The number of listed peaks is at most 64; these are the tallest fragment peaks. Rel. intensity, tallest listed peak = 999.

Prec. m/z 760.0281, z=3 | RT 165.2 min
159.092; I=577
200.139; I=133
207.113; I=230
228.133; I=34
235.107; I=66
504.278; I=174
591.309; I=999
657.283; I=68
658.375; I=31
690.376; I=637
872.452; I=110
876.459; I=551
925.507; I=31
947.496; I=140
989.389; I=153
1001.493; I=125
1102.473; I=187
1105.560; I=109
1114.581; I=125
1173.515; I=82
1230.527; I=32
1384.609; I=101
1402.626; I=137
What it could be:
1. AYNWAHMDIAGTAWVSGGKDK (firm)
Modifications: none | Elemental formula: C102H148N28O30S | Precursor error: -0.5 ppm | Intensity explained: 88% | Backbone bonds with an ion: 10 of 20 | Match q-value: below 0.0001 | Protein's organism: Pseudomonas putida | Measured neutral mass: 2277.062 Da | Residues whose order the peaks leave open: A1-Y2, N3-D8, G17-K21
Labelled peaks: Imm-W 159.092, a(2) 207.113, b(2) 235.107, y(5) 504.278, y(6) 591.309, b(12)-H2O^2+ 657.283, y(7) 690.376, y(8) 876.459, y(9) 947.496, b(8) 989.389, b(9) 1102.473, y(11) 1105.560, b(10) 1173.515, b(11) 1230.527, b(13)-H2O 1384.609, b(13) 1402.626

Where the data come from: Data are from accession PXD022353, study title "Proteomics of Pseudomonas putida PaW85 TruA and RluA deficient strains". Material from Pseudomonas putida KT2440 was analysed. Recorded for this sample: strain: PaW85 (KT2440 isogenic); material: whole cells; genotype: wild type; medium: M9 glucose + casamino acids; time: mid-log phase. The proteins were cleaved with trypsin. Data were collected on LTQ Orbitrap XL.